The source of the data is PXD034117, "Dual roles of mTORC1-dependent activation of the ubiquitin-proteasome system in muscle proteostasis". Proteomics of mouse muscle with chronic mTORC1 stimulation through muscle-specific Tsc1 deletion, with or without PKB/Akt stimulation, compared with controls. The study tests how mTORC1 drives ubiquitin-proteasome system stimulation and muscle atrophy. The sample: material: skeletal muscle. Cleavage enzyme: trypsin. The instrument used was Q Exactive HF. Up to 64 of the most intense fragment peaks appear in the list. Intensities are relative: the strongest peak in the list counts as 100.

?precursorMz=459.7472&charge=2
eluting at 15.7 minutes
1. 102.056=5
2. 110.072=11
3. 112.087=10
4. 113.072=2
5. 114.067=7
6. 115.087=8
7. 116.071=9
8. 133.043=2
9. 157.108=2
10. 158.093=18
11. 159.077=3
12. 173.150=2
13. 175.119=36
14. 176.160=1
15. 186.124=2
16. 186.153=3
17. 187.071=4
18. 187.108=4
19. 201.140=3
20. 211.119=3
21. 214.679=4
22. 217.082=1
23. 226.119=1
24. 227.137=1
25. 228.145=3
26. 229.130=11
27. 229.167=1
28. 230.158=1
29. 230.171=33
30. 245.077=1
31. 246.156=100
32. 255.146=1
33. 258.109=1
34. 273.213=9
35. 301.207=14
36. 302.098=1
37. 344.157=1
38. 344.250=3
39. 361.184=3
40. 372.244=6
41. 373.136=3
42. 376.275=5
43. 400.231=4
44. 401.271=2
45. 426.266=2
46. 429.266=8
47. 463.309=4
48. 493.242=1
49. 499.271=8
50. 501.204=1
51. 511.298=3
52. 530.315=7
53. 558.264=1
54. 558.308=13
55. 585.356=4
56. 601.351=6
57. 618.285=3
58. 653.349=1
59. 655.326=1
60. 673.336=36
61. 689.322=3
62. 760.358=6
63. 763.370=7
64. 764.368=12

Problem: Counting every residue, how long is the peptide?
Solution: 7 residues in total.

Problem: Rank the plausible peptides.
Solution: {"(tmt)-AAGEDAR": 0.99}

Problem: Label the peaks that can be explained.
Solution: immonium E = 102.056, immonium R-NH3 = 112.087, y1-H2O = 157.108, y1-NH3 = 158.093, internal-GE-CO = 159.077, y1 = 175.119, internal-GE = 187.071, internal-ED-CO = 217.082, y2-H2O = 228.145, y2-NH3 = 229.130, whole tag = 230.171, internal-ED = 245.077, y2 = 246.156, internal-AGE = 258.109, a1 = 273.213, b1 = 301.207, internal-GED = 302.098, y3-NH3 = 344.157, a2 = 344.250, y3 = 361.184, b2 = 372.244, internal-AGED = 373.136, a3 = 401.271, b3 = 429.266, a4 = 530.315, b4 = 558.308, y6 = 618.285, b5-H2O = 655.326, b5 = 673.336

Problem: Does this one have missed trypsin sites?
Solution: No site was missed.